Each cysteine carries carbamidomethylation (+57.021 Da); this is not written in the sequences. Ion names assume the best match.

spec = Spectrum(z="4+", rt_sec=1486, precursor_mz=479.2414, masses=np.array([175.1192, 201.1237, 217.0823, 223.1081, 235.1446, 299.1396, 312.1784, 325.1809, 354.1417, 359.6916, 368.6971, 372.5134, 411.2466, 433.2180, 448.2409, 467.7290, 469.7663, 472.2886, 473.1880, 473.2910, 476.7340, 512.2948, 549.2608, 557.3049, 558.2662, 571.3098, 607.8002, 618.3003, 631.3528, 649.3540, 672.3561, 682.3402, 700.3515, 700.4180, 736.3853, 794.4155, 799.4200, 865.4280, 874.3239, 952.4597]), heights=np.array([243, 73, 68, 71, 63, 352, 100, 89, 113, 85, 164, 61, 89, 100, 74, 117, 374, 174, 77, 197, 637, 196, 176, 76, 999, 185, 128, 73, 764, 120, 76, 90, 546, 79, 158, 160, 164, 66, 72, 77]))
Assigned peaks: 175.12 [y1], 201.12 [int TV], 217.08 [int SE], 312.18 [y2], 325.18 [y5 2+], 354.14 [int ESH], 359.69 [y6-H2O 2+], 368.70 [y6 2+], 372.51 [y9 3+], 411.25 [y3], 433.22 [y7 2+], 467.73 [y8-H2O 2+], 473.19 [int VEDE], 476.73 [y8 2+], 512.29 [y4], 549.26 [y9-H2O 2+], 558.27 [y9 2+], 571.31 [b5], 607.80 [y10 2+], 649.35 [y5], 672.36 [a6], 682.34 [b6-H2O], 700.35 [b6], 736.39 [y6], 799.42 [b7], 865.43 [y7], 952.46 [y8]
Rank 1: KVVEDEVYSESHTVHR (prob. 99%)
Molecular formula: C82H128N24O29; Monoisotopic mass: 1912.9279 Da; Precursor error: +4.5 ppm; Share of listed intensity explained: 66%; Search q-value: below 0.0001

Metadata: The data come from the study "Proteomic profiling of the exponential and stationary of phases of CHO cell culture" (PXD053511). Material from Cricetulus griseus was analysed. Sample conditions: strain: CHO-K1GS (non-antibody producing); material: cell pellet; medium: CD FortiCHO with 4 mM L-glutamine; treatment: cycloheximide before harvest; dose: 100 µg/ml for 5 min; time: 96 h (exponential phase). Peptides were produced with trypsin as the protease. For these measurements the instrument was Orbitrap Eclipse and fragmentation was done by HCD.